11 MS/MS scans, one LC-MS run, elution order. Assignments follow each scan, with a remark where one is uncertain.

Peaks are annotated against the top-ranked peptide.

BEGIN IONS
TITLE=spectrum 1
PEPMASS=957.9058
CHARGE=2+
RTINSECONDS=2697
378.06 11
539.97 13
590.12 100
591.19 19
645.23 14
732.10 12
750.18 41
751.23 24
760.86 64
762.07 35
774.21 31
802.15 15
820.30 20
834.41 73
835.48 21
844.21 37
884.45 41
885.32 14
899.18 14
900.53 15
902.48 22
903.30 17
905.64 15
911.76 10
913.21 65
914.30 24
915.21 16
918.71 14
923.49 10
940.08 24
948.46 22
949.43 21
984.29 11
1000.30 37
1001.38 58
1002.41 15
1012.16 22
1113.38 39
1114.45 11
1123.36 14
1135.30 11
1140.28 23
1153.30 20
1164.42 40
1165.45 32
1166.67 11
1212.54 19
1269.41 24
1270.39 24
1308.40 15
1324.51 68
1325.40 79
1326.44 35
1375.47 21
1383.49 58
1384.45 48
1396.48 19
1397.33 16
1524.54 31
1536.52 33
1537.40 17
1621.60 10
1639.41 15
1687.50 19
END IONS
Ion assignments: y3 +C(cam)AK (378.06), y5 +PD (590.12), y6 +C(cam) (750.18), y7 +Y (913.21), y8 +V (1012.16), y9 +Q (1140.28), y10 +E (1269.41), y11 +N (1383.49), y12 2+ +H (760.86), y13 2+ +F (834.41), b5 (645.23), b6 +E (774.21), b8 +QV (1001.38), b9 +Y (1164.42), b10 +C(cam) (1324.51), b12 +PD (1536.52), y6-H2O (732.10), y9-NH3 (1123.36), b8-NH3 (984.29), p-H2O 2+ (948.46), y5 isotope (591.19), y6 isotope (751.23), y7 isotope (914.30), b8 isotope (1002.41), b9 isotope (1165.45), y11 isotope (1384.45), b12 isotope (1537.40)
Assignment: FVFHNEQVYC(cam)PDC(cam)AK isolated at M+1
Estimated probability: 80%
Alternatives: FVFHNEQ(deam)VYC(cam)PDC(cam)AK (5%)

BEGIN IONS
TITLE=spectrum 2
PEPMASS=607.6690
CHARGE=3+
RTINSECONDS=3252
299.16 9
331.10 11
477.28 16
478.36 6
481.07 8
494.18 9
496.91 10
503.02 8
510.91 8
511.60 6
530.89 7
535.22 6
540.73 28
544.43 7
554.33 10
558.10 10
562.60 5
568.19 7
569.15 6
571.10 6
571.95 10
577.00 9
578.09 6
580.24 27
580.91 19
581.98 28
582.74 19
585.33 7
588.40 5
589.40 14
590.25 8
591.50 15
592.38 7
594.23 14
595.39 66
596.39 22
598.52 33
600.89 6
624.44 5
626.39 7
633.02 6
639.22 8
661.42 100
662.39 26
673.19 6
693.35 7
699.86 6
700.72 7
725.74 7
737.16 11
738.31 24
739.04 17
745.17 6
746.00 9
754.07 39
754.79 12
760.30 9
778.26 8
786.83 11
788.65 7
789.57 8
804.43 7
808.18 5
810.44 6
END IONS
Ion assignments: y8 2+ (477.28), y11 2+ +TPI (633.02), y12 2+ +G (661.42), y14 2+ +GQ (754.07), y15 2+ +I (810.44), b7-H2O (639.22), b11 2+ or y15 3+ (540.73)
Assignment: EAIGQGTPIPDLPEVKR isolated at M+1
Estimated probability: 99%
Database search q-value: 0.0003

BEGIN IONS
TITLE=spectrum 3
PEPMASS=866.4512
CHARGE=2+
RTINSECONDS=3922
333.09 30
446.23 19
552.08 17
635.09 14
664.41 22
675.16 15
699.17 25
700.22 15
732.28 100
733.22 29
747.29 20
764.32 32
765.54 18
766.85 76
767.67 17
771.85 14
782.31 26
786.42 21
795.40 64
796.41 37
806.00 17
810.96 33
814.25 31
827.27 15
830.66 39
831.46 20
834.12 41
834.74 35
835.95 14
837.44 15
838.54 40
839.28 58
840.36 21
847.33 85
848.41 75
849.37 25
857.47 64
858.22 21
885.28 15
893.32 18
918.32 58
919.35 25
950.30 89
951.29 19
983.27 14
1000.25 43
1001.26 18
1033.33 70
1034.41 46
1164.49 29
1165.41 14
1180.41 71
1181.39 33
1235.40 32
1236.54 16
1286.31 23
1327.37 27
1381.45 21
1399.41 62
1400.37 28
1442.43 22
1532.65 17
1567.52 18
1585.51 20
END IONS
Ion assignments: y8 (893.32), y9 +G (950.30), y11 +TI (1164.49), y12 +A (1235.40), y15 +PSI (1532.65), y15 2+ (766.85), b8 (782.31), b9 +G (839.28), b16 (1585.51), b8-H2O (764.32), b16-H2O (1567.52), p-H2O 2+ (857.47), b9 isotope (840.36), y9 isotope (951.29), y11 isotope (1165.41), y12 isotope (1236.54)
Assignment: QAPSIATIGSTCDLNLK
Estimated probability: 99%
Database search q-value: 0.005

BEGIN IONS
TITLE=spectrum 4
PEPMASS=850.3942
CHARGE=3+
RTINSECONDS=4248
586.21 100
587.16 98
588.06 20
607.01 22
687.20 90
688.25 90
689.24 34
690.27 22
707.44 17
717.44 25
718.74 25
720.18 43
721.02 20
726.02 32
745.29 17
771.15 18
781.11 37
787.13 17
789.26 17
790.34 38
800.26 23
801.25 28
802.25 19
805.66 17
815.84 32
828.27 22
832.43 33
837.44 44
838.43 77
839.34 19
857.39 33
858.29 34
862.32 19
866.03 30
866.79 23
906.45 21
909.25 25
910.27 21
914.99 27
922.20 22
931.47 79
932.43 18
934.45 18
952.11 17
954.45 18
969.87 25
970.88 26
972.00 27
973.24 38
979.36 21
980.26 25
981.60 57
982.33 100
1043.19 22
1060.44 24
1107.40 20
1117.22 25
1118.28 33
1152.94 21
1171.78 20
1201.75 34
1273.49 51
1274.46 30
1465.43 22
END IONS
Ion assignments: y5 (587.16), y7 +LT (801.25), y8 +G (858.29), y10 +TT (1060.44), y15 2+ (790.34), y18 2+ +LSY (972.00), b5 (607.01), b6 +L (720.18), b9 +SYF (1117.22), b11 +GV (1273.49), b13 2+ +SE (745.29), b17 2+ (931.47), b18 2+ +T (982.33), b21 2+ +PDQ(deam) (1152.94), b22 2+ +V (1201.75), y17-H2O 2+ (906.45), b7-H2O (789.26), b15-H2O 2+ (837.44), y5 isotope (588.06), b6 isotope (721.02), y7 isotope (802.25), b11 isotope (1274.46)
Assignment: STEEC(cam)LSYFGVSETTGLTPDQ(deam)VK
Estimated probability: 50%
Alternatives: STEEC(cam)LSYFGVSETTGLTPDQVK isolated at M+1 (25%)

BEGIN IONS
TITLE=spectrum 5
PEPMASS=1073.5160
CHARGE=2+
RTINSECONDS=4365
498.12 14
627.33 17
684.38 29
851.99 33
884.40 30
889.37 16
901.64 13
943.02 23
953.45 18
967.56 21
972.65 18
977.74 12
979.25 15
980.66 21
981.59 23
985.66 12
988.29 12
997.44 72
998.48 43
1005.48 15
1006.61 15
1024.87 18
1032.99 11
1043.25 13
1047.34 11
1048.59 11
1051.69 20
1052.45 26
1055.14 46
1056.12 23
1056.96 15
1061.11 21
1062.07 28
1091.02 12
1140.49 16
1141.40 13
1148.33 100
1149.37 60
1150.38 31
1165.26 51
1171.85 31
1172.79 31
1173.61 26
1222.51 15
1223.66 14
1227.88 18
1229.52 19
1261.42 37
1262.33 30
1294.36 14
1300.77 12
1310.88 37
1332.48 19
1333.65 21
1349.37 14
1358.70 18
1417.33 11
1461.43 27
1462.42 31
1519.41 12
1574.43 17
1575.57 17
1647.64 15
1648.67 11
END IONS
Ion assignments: y4 (498.12), y7 +DFE (889.37), y10 +SN(deam)G (1148.33), y11 +I (1261.42), y12 +A (1332.48), y13 +E (1461.43), b6 (684.38), b8 +EA (884.40), b9 +I (997.44), b15 (1647.64), b9 isotope (998.48), y10 isotope (1149.37), y11 isotope (1262.33), y13 isotope (1462.42), b15 isotope (1648.67)
Assignment: VTEQLIEAISN(deam)GDFESYTK isolated at M+1
Estimated probability: 90%

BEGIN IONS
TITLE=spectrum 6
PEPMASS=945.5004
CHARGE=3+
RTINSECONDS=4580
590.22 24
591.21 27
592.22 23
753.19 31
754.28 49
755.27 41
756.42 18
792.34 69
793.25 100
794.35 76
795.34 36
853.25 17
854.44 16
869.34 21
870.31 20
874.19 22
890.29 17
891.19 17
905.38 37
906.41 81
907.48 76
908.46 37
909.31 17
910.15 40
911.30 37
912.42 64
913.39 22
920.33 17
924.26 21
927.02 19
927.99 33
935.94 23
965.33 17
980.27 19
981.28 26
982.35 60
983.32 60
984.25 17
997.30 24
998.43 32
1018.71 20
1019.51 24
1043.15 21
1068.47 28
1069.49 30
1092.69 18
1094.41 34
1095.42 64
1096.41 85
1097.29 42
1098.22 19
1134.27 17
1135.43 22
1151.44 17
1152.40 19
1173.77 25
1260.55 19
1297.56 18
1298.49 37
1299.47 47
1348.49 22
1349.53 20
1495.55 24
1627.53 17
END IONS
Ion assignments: y10 (1068.47), y20 2+ (1043.15), y21 2+ +V (1092.69), b21 2+ (1096.41)
Assignment: VPSGFYVGSYVHGVTQ(deam)SPSLQNLVLGK
Estimated probability: 10%
Alternatives: VPSGFYVGSYVHGVTQSPSLQNLVLGK isolated at M+1 (10%); VPSGFYVGSYVHGVTQSPSLQ(deam)NLVLGK (10%); VPSGFYVGSYVHGVTQSPSLQN(deam)LVLGK (5%)

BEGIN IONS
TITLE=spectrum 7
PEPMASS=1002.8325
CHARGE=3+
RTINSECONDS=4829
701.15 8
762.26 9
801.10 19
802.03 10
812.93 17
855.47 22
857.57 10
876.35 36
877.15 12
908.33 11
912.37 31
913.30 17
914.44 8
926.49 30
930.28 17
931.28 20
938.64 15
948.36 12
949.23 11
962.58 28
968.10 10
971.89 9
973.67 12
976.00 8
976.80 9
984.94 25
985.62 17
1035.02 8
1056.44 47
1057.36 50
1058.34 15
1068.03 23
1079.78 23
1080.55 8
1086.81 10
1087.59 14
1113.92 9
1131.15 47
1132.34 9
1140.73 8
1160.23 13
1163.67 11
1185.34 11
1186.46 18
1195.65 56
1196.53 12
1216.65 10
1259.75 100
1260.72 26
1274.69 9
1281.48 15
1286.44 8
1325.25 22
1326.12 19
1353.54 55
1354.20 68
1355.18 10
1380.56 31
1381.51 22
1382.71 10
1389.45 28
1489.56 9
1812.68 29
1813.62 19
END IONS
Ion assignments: y16 2+ (855.47), y18 2+ +TL (962.58), y20 2+ +YA (1079.78), y21 2+ +C (1131.15), y22 2+ +E (1195.65), y23 2+ +Q (1259.75), y24 2+ +M (1325.25), y25 2+ +G (1353.54), y26 2+ +A (1389.45), y26 3+ (926.49), b18-H2O 2+ (938.64), y17 2+ or b17 2+ (912.37)
Assignment: NDAGMQECYATLSVLEPAAIVEKPESIK
Estimated probability: 99%
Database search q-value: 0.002

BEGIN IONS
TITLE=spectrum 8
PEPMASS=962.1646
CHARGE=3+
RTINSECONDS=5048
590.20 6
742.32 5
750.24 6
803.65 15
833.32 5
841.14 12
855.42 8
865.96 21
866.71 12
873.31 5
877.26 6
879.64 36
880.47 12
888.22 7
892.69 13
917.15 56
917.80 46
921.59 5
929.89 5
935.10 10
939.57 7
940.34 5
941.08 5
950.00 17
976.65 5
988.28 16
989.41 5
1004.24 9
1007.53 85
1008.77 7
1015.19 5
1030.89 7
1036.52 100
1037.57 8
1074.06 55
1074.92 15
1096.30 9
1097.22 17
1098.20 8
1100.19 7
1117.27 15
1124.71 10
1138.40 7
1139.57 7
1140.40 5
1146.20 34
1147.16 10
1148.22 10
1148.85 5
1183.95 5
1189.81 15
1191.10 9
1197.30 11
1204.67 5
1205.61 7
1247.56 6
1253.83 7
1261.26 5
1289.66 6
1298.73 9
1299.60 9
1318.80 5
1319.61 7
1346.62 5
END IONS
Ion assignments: y6 (742.32), y7 +I (855.42), y18 2+ (1004.24), y19 2+ +W (1097.22), y21 2+ +VT (1197.30), y22 2+ +I (1253.83), b5 (590.20), b16 2+ (917.15), b18 2+ +PV (1015.19), b20 2+ +IG (1100.19)
Assignment: DYVIVTWKPPNTTTESPVIGYFIDK isolated at M+1
Estimated probability: 55%

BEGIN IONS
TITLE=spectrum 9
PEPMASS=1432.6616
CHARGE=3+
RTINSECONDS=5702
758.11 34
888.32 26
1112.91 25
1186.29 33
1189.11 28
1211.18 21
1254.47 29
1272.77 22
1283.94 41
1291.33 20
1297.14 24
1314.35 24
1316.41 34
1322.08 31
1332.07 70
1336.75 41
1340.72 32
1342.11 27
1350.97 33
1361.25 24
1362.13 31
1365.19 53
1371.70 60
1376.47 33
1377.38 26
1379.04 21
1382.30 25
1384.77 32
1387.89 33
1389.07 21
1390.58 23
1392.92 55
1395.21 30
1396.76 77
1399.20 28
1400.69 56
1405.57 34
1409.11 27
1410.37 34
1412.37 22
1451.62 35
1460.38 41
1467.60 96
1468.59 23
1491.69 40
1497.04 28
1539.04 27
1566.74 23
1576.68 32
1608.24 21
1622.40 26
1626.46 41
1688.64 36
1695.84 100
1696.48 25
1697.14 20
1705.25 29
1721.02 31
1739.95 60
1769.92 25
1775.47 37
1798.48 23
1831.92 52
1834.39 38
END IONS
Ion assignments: y14 (1467.60), y27 2+ (1460.38), y29 2+ +NV (1566.74), y32 2+ +SMQ (1739.95), y33 2+ +A (1775.47), b31 2+ (1705.25), b32 2+ +E (1769.92), b33 2+ +G (1798.48), b8-NH3 (888.32), b21-H2O 2+ or y23-H2O 2+ (1189.11), y31 2+ or b31-H2O 2+ (1696.48), y14 isotope (1468.59)
Assignment: EMQENDASMQNVVFDYLHATAFQ(deam)GTPLAQ(deam)AVEGPSENVR
Estimated probability: 30%
Alternatives: EMQENDASMQNVVFDYLHATAFQGTPLAQ(deam)AVEGPSENVR isolated at M+1 (5%)

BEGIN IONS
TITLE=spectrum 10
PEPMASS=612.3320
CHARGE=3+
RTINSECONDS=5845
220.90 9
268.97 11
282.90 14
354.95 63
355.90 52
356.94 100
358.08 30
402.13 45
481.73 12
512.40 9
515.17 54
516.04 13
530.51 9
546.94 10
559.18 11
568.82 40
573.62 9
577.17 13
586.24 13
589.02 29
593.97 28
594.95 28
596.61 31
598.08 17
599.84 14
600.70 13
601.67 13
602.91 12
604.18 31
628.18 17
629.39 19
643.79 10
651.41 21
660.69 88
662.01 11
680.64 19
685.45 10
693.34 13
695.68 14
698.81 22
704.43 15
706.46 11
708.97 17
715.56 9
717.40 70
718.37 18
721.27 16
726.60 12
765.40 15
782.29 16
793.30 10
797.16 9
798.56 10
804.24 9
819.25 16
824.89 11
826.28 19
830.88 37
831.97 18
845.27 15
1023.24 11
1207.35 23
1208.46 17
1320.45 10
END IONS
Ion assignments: y3 +QVR (402.13), y4 +L (515.17), y5 +L (628.18), y10 2+ (559.18), y12 2+ +IE (680.64), b5 (589.02), b9 (1023.24), b9 2+ (512.40), b10 2+ +L (568.82), b11 +A (1207.35), b11 2+ (604.18), b12 +L (1320.45), b12 2+ (660.69), b13 2+ +L (717.40), b15 2+ +QV (830.88), y4 isotope (516.04), b11 isotope (1208.46)
Assignment: FLSQIESDCLALLQVR
Estimated probability: 90%
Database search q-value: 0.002

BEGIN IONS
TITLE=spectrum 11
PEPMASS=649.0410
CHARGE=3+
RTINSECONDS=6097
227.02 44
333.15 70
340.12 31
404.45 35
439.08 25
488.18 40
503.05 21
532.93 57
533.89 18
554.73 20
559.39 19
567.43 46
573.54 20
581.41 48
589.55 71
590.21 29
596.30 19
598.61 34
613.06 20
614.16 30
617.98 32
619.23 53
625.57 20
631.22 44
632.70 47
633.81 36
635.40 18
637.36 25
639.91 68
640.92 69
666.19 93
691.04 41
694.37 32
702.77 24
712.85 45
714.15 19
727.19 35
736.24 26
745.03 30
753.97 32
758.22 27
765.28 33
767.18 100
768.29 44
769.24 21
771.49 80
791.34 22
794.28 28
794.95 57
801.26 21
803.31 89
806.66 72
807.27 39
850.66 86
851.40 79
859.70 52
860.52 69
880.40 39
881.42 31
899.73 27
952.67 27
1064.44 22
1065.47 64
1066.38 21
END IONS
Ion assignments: y2 +WK (333.15), y4 +VA (503.05), y5 +Y (666.19), y6 +T (767.18), y7 +L (880.40), y9 2+ +DI (554.73), y13 2+ (753.97), y14 2+ +V (803.31), y15 2+ +I (859.70), b2 +LL (227.02), b3 +I (340.12), b4 +V (439.08), b10 (1065.47), b11 2+ +L (590.21), b14 2+ +TYV (771.49), b15 2+ +A (807.27), b16 2+ +W (899.73), y14-H2O 2+ (794.28), y6 isotope (768.29), b10 isotope (1066.38)
Assignment: LLIVSN(deam)PVDILTYVAWK
Estimated probability: 65%
Alternatives: LIIVSN(deam)PVDILTYVAWK (30%)

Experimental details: Proteins were digested with trypsin. The technique used to fragment the peptides was CID. MS2 resolution: low (0.5 m/z tolerance).